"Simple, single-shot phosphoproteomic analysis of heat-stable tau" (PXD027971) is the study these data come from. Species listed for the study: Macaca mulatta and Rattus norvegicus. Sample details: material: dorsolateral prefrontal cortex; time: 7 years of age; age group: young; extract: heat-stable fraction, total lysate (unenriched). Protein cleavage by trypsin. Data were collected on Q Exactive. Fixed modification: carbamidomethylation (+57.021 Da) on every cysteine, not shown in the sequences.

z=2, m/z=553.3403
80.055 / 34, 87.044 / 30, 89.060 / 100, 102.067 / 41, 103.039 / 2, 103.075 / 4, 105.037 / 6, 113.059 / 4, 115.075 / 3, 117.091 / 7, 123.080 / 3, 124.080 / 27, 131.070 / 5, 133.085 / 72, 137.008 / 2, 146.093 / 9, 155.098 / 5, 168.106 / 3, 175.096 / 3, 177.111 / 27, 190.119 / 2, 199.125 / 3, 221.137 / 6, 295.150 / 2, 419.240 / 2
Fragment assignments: nothing assigned
Putative peptide: NIVKLSLYR - about even